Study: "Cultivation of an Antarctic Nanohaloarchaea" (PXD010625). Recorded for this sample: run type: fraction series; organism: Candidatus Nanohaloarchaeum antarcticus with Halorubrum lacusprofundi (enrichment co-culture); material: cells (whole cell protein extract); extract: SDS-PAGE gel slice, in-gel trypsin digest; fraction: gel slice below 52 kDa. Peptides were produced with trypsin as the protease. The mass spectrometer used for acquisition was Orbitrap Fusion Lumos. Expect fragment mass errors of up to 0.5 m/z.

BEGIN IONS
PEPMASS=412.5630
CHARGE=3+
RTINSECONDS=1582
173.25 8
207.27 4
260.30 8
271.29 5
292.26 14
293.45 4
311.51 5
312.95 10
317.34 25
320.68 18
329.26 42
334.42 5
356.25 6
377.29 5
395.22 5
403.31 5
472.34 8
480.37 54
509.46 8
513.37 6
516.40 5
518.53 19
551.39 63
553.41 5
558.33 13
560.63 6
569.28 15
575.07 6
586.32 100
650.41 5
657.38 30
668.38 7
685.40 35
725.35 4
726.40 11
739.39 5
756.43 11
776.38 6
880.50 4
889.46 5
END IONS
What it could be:
- SIRDNVAYGLK (prob. 0.99)
Modified residues: none; Error: +0.1 ppm; Order taken from the database: R3-D4, L10-K11
Annotation: {"a(2)": 173.25, "y(2)": 260.30, "y(3)": 317.34, "a(3)": 329.26, "b(6)-H2O++": 334.42, "b(4)": 472.34, "y(4)": 480.37, "y(9)-H2O++": 509.46, "y(9)++": 518.53, "y(5)": 551.39, "a(5)": 558.33, "y(10)++": 575.07, "b(5)": 586.32, "y(6)": 650.41, "b(6)-NH3": 668.38, "b(6)": 685.40, "b(7)-NH3": 739.39, "b(7)": 756.43}